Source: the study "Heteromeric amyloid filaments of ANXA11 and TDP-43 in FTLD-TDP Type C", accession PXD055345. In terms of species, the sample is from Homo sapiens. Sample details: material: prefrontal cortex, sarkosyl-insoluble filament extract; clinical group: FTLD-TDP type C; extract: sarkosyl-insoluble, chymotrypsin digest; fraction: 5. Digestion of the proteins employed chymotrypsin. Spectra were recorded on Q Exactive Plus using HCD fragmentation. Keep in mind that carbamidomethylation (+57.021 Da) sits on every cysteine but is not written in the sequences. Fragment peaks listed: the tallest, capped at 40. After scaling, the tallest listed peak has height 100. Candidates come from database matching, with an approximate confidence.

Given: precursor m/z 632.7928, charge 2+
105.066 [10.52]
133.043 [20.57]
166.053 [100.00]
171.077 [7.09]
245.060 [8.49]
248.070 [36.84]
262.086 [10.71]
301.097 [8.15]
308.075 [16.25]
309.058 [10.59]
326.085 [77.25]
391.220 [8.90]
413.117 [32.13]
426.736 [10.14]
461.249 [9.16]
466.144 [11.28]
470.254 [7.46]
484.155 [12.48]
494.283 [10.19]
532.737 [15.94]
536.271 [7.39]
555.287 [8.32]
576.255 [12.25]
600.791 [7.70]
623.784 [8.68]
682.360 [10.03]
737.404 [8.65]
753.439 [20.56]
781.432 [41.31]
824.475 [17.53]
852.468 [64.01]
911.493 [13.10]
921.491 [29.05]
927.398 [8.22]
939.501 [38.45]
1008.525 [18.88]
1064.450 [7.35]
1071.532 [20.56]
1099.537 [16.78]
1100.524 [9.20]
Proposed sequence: ISHRSTVASCM(ox)
Match confidence: 99%
PTMs: oxidation on M11
Precursor mass error: +0.8 ppm
Matched intensity: 86%
Source protein: Calcium/calmodulin-dependent protein kinase type II subunit alpha (CAMK2A, Q9UQM7)
Cleavage: one end was not made by the enzyme
Assigned peaks: 133.043 is immonium C(cam), 166.053 is y1, 248.070 is int SC, 262.086 is y2-CH4SO, 308.075 is y2-H2O, 326.085 is y2, 391.220 is b7 2+, 413.117 is y3, 426.736 is b8 2+, 461.249 is b9-H2O 2+, 466.144 is y4-H2O, 470.254 is b9 2+, 484.155 is y4, 494.283 is b4, 532.737 is y9 2+, 576.255 is y10 2+, 600.791 is p-CH4SO 2+, 623.784 is p-H2O 2+, 682.360 is b6, 753.439 is a7, 781.432 is b7, 824.475 is a8, 852.468 is b8, 921.491 is b9-H2O, 927.398 is y8, 939.501 is b9, 1064.450 is y9, 1071.532 is a10, 1099.537 is b10